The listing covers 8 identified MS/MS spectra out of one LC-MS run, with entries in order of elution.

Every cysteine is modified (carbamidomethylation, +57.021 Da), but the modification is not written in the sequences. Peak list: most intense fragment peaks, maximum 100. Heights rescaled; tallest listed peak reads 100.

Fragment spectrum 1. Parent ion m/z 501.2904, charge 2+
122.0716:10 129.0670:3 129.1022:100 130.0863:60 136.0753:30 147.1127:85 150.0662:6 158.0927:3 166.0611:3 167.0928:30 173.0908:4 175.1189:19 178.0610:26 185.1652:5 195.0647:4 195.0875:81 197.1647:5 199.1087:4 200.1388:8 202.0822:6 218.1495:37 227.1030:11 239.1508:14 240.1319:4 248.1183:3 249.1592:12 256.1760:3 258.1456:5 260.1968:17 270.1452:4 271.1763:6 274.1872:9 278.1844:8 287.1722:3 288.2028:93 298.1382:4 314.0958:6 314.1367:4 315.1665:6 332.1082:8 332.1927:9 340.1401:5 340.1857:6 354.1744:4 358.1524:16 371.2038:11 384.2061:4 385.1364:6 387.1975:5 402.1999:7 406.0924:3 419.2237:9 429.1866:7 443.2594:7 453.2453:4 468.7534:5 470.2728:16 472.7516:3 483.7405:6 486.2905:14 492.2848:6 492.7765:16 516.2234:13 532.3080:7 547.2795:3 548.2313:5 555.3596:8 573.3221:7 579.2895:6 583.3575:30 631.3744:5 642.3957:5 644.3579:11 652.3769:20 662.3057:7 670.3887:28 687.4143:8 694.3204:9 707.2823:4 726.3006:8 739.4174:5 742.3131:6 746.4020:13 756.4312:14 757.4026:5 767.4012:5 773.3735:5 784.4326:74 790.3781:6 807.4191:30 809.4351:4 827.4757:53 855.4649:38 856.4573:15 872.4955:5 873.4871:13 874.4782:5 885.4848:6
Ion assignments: y1-18 129.1022, y1-17 130.0863, y1 147.1127, y2-18 200.1388, y2 218.1495, b2-17 239.1508, b2 256.1760, y5-17^2 258.1456, y3-17 315.1665, y3 332.1927, b3-17 354.1744, b3 371.2038, b7-17^2 384.2061, y4-17 402.1999, y4 419.2237, b4-17 453.2453, b4 470.2728, parent-18^2 492.2848, parent-17^2 492.7765, y5 532.3080, a5 555.3596, b5 583.3575, y6 631.3744, a6 642.3957, b6-18 652.3769, b6 670.3887, y7 746.4020, a7 756.4312, b7-17 767.4012, b7 784.4326, a8 827.4757, b8 855.4649, y8-17 885.4848
Plausible peptides:
* VRDVLSNAK, probability 99%
PTMs: none | Chemical formula: C42H76N14O14

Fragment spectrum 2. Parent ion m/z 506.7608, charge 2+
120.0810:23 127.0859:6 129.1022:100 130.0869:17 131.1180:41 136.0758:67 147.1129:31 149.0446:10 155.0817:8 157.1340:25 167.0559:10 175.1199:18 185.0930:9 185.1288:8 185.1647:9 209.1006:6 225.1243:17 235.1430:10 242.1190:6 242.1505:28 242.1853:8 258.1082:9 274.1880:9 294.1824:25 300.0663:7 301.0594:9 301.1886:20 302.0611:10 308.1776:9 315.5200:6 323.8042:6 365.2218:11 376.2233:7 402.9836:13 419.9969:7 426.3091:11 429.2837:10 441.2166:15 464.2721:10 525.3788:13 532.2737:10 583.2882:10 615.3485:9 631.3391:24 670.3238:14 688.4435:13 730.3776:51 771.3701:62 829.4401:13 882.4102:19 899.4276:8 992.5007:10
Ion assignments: imm(F) 120.0810, y1-18 129.1022, y1-17 130.0869, y1 147.1129, b2-17 225.1243, b2 242.1505, y2 294.1824, y3 365.2218, y8-18^2 441.2166, y5 583.2882, y6 670.3238, y7 771.3701, y8-17 882.4102, y8 899.4276
Plausible peptides:
* IQTSAM(+15.99)AFK, probability 99%
PTMs: oxidation on M6 | Chemical formula: C44H73N11O14S

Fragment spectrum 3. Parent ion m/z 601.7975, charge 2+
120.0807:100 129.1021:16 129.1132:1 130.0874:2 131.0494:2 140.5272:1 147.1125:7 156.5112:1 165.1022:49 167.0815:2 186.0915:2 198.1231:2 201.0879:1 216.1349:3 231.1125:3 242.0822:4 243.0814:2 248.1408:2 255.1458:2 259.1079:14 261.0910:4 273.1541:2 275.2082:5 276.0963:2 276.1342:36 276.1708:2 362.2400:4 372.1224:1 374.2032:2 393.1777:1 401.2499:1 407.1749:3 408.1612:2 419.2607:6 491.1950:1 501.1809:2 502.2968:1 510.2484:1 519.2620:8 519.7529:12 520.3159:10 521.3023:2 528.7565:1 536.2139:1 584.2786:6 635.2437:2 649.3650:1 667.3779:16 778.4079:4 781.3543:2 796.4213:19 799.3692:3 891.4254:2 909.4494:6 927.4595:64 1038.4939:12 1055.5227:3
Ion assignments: imm(F) 120.0807, y1-18 129.1021, y1-17 130.0874, y1 147.1125, internal-SK-18 198.1231, internal-SK 216.1349, internal-ME-18 243.0814, a2 248.1408, internal-GSK-18 255.1458, b2-17 259.1079, internal-ME 261.0910, internal-GSK 273.1541, y2 275.2082, b2 276.1342, y3 362.2400, internal-TGSK 374.2032, internal-FTGS 393.1777, y4-18 401.2499, b3 407.1749, internal-MEF 408.1612, y4 419.2607, y5-18 502.2968, y9-18^2 519.2620, y9-17^2 519.7529, b4 536.2139, y6-18 649.3650, y6 667.3779, y7-18 778.4079, y7 796.4213, y8-18 909.4494, y8 927.4595, y9-17 1038.4939, y9 1055.5227
Plausible peptides:
* FQMEFTGSKK, probability 99%
PTMs: none | Chemical formula: C54H83N13O16S

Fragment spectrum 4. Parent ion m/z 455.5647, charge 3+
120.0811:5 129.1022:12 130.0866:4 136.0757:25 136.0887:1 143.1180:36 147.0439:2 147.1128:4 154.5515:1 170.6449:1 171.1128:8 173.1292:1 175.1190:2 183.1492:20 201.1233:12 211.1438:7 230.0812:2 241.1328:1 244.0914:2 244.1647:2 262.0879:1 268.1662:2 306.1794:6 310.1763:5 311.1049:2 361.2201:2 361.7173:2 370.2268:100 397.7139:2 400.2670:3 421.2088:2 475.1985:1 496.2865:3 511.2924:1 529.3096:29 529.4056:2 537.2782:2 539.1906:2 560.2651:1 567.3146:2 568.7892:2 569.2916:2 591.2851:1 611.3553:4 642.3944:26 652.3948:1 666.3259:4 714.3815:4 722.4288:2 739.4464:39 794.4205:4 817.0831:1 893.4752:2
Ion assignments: imm(F) 120.0811, y1 175.1190, y6^2 397.7139, y4 537.2782, y9-18^2 560.2651, y9^2 569.2916, y5 666.3259, y6 794.4205, y7 893.4752
Plausible peptides:
* NLDEVKENFTR, probability 90%
PTMs: none | Chemical formula: C58H93N17O21

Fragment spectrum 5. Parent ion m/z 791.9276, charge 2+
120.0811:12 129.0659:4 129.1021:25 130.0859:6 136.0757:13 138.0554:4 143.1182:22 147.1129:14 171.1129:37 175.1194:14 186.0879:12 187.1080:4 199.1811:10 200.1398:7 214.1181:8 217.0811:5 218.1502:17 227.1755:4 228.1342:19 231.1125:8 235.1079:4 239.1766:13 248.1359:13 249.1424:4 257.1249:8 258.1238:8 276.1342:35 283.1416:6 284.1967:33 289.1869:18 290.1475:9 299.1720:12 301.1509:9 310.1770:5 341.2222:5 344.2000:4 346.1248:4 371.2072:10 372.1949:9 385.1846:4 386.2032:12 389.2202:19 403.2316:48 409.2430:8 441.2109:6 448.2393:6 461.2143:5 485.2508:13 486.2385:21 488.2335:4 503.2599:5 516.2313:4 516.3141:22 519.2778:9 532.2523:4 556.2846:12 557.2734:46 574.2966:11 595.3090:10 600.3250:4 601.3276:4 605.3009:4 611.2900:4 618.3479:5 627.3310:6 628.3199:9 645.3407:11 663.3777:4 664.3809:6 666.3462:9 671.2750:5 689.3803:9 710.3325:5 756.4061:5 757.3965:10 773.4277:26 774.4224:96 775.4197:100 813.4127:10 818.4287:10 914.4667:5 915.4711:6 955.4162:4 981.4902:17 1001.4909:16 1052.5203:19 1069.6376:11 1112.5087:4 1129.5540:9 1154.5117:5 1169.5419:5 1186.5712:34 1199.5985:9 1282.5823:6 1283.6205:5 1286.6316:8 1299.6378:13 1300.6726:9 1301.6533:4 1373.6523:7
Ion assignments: imm(F) 120.0811, y1-18 129.1021, y1-17 130.0859, imm(Y) 136.0757, a2 143.1182, y1 147.1129, b2 171.1129, internal-FAG 276.1342, b3 284.1967, internal-IGQ 299.1720, y2 310.1770, internal-IGQS 386.2032, y3 409.2430, y5 595.3090, y6 666.3462, y7 813.4127, y8 914.4667, y8 isotope 915.4711, y9 1001.4909, y10 1129.5540, y11-17 1169.5419, y11 1186.5712
Plausible peptides:
* VAIIGQSTFAGEVYK, probability 99%
PTMs: none | Chemical formula: C73H115N17O22

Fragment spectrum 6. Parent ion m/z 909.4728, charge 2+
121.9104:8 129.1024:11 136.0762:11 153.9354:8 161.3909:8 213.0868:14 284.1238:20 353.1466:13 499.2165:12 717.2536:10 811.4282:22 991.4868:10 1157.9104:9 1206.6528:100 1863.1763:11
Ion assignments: y1-18 129.1024, b2 213.0868, b3 284.1238, b5 499.2165, y10 1206.6528
Plausible peptides:
* (-17.03)-QTATNIFLNVDRLSDK, probability 90%
PTMs: cyclisation to pyroglutamate on the N-terminus | Chemical formula: C79H128N22O27

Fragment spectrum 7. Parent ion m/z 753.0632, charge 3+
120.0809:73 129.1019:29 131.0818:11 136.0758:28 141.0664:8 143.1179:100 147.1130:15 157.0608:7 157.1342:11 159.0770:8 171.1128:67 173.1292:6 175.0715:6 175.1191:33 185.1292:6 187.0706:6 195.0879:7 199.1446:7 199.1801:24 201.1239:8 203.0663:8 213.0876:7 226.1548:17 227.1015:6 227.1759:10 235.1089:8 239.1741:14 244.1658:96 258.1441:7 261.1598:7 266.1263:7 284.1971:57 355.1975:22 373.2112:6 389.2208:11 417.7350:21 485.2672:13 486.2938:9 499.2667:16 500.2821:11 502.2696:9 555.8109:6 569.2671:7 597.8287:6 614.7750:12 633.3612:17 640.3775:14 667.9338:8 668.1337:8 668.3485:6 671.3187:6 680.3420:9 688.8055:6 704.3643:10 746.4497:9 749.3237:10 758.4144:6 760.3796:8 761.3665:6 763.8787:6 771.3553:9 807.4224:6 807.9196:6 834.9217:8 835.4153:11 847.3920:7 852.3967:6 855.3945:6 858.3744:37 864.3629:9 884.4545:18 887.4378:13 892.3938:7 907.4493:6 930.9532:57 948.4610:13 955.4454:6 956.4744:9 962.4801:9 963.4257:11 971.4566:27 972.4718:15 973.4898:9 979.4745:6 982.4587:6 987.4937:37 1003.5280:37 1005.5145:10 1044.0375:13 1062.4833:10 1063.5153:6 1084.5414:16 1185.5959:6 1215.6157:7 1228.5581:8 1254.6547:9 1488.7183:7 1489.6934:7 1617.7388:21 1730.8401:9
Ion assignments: imm(F) 120.0809, y1-18 129.1019, a2 143.1179, y1 147.1130, b2 171.1128, internal-LS-28 173.1292, internal-LL-28 199.1801, internal-LS 201.1239, internal-PD 213.0876, y2-18 226.1548, internal-EP 227.1015, internal-LL 227.1759, y2 244.1658, internal-IF 261.1598, b3 284.1971, y3-18 355.1975, y3 373.2112, y4 486.2938, y8^2 502.2696, y5 633.3612, y6 746.4497, y13^2 807.4224, y13^2 isotope 807.9196, y14^2 887.4378, y15^2 930.9532, y16^2 987.4937, y8 1003.5280, y17^2 1044.0375, y10 1215.6157, b11 1254.6547
Plausible peptides:
* GLLLSCIREPDPCIFLEPK, probability 99%
PTMs: only the fixed ones | Chemical formula: C101H165N25O29S2

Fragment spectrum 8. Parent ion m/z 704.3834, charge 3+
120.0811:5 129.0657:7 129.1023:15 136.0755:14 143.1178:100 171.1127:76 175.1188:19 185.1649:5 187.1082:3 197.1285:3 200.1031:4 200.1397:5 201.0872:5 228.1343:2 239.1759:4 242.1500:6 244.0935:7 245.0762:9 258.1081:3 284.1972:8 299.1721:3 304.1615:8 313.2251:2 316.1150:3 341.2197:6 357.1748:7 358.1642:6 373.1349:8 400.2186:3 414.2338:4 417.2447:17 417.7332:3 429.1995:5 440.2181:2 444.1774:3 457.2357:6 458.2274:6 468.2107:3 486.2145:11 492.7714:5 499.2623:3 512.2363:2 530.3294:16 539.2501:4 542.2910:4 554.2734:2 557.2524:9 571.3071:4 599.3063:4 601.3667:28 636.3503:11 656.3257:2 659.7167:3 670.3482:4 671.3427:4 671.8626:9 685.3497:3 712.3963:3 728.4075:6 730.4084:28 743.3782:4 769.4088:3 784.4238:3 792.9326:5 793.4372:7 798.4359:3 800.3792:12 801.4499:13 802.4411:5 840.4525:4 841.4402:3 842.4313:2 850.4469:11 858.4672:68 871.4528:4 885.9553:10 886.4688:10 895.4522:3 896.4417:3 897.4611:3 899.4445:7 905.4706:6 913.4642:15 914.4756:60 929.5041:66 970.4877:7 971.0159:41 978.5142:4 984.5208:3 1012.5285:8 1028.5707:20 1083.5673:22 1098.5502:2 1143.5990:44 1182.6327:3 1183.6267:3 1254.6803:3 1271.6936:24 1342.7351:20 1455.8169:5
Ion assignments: internal-GA 129.0657, a2 143.1178, b2 171.1127, y1 175.1188, internal-AGA 200.1031, internal-AK 200.1397, internal-AE 201.0872, internal-VAG 228.1343, internal-IGA 242.1500, internal-GAD 244.0935, internal-DE 245.0762, internal-GAE 258.1081, b3 284.1972, internal-VAGA 299.1721, y2 304.1615, a4 313.2251, internal-ADE 316.1150, b4 341.2197, internal-IGAD 357.1748, internal-GADE 373.1349, y3-17 400.2186, internal-AKDV 414.2338, y3 417.2447, internal-ADEL 429.1995, y4 530.3294, b11^2 542.2910, y5 601.3667, y12^2 636.3503, b7 656.3257, y13^2 671.8626, y6-18 712.3963, y14^2 728.4075, y6 730.4084, b8 769.4088, y7-17 784.4238, y15^2 792.9326, y15^2 isotope 793.4372, y7 801.4499, b9 840.4525, y8-17 841.4402, y16^2 850.4469, y8 858.4672, y18-18^2 905.4706, y18^2 914.4756, y9 929.5041, y19^2 971.0159, y10 1028.5707, b11 1083.5673, y11 1143.5990, b12 1182.6327, b12 isotope 1183.6267, y12 1271.6936, y13 1342.7351, y14 1455.8169
Plausible peptides:
* AVIGADELAKDVAGAEALLER, probability 99%
PTMs: none | Chemical formula: C91H155N25O32

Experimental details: The protease used was trypsin. For these measurements the instrument was Q Exactive HF.